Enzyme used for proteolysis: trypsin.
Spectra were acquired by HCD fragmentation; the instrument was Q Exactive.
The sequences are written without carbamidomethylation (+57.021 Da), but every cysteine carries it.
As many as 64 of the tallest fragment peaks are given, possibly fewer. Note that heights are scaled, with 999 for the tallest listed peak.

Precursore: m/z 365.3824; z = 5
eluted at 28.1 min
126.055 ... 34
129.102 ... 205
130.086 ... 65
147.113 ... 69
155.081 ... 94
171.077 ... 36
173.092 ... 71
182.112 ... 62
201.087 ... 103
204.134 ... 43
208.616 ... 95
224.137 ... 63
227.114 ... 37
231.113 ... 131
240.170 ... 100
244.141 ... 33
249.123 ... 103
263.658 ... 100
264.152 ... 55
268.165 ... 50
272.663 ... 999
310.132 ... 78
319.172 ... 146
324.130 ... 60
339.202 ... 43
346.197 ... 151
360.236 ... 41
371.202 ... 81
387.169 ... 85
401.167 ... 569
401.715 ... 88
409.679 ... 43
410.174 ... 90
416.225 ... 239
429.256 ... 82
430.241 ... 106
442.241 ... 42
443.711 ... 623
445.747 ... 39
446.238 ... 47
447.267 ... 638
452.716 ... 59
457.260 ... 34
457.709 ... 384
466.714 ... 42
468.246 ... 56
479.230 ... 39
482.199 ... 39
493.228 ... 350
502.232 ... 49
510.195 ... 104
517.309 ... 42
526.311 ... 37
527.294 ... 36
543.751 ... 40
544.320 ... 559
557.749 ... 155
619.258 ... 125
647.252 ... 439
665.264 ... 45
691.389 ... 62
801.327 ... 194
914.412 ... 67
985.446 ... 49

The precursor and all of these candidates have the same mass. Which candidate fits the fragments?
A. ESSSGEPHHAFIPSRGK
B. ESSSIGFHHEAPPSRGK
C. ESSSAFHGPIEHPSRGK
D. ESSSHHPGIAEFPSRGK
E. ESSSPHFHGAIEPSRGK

Candidate D. Matched fragment ions of the b and y series: 9 for A, 8 for B, 8 for C, 15 for D and 8 for E.

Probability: 99%
Assigned peaks: 147.113 is y1+, 204.134 is y2+, 360.236 is y3+, 447.267 is y4+, 224.137 is y4++, 544.320 is y5+, 272.663 is y5++, 182.112 is y5+++, 691.389 is y6+, 346.197 is y6++, 446.238 is y8++, 665.264 is b6+, 410.174 is b8++, 466.714 is b9++, 502.232 is b10++, 129.102 is y1-H2O+, 130.086 is y1-NH3+, 429.256 is y4-H2O+, 430.241 is y4-NH3+, 526.311 is y5-H2O+, 527.294 is y5-NH3+, 263.658 is y5-H2O++, 264.152 is y5-NH3++, 401.715 is y7-H2O++, 510.195 is b5-H2O+, 647.252 is b6-H2O+, 324.130 is b6-H2O++, 801.327 is b8-H2O+, 401.167 is b8-H2O++, 914.412 is b9-H2O+, 457.709 is b9-H2O++, 985.446 is b10-H2O+, 493.228 is b10-H2O++, 557.749 is b11-H2O++, 155.081 is int(PG), 173.092 is int(AE-CO), 201.087 is int(AE), 244.141 is int(SR), 268.165 is int(PGI), 339.202 is int(PGIA), 468.246 is int(PGIAE)